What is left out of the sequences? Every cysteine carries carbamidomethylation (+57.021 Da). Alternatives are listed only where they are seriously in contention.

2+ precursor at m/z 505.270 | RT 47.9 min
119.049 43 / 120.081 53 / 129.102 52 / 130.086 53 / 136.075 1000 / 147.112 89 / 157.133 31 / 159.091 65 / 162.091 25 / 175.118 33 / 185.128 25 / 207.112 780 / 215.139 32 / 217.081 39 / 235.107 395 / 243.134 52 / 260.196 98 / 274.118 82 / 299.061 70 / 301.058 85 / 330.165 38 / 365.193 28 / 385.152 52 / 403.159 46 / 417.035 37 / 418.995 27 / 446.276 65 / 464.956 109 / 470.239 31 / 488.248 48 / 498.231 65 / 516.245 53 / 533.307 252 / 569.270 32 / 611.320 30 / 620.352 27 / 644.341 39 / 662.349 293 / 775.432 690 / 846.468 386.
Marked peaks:
- 147.112: y1 +K
- 260.196: y2 +I
- 446.276: y3 +W
- 533.307: y4 +S
- 662.349: y5 +E
- 775.432: y6 +L
- 846.468: y7 +A
- 235.107: b2 +YA
- 129.102: y1-H2O
- 130.086: y1-NH3
- 644.341: y5-H2O
- 207.112: a2
- 157.133: internal-AL-CO
- 185.128: internal-AL
- 215.139: internal-LE-CO
- 217.081: internal-ES
- 243.134: internal-LE
- 274.118: internal-SW
- 330.165: internal-LES
- 385.152: internal-ESW-H2O
- 403.159: internal-ESW
- 516.245: internal-LESW
- 136.075: imm. Y
- 159.091: imm. W
Top hit: YALESWIK (very strong, 99%)
Mods: none
Molecular formula: C49H72N10O13
Monoisotopic mass: 1008.5280 Da
Matched intensity: 86%
Protein's organism: Homo sapiens
Residues the ladder does not order: none

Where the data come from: The sample originates from Homo sapiens. The peptide ions were fragmented by HCD.